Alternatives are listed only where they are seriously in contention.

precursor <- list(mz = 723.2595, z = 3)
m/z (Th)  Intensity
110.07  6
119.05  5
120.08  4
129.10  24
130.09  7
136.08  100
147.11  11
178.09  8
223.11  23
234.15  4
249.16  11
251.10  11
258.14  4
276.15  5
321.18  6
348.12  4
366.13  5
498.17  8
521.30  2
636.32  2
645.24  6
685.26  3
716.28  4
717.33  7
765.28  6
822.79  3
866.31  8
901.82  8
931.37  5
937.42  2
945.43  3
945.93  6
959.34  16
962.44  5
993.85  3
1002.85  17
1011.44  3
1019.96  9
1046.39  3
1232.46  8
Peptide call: YSDASDC[+57.0215]HGEDSQAFC[+119.0041]EK - 90%
Calculated monoisotopic mass: 2166.7565 Da
Error: +0.1 ppm
Cleavages seen: 15 of 17
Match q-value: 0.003
Source protein: Alpha-2-macroglobulin (A2M, P01023)
Protein positions: 272-289
Neutral mass: 2166.757 Da
Residues the ladder does not order: G9-E10, S12-Q13
Ion assignments:
136.08  imm. Y
129.10  y1-H2O
223.11  a2
1002.85  y17^2
959.34  y16^2
147.11  y1
251.10  b2
866.31  y14^2
1232.46  y10
901.82  y15^2
498.17  y3
130.09  y1-NH3
765.28  y12^2
645.24  y4
110.07  imm. H
366.13  b3
931.37  y7
276.15  y2
258.14  y2-H2O
348.12  b3-H2O
716.28  y5
120.08  imm. F
685.26  y11^2
993.85  y17-H2O^2
1046.39  y8
822.79  y13^2

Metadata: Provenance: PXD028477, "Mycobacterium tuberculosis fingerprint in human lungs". Species listed for the study: Homo sapiens and Mycobacterium tuberculosis H37Rv. The proteins had been digested by trypsin. Spectra were acquired on Q Exactive HF-X.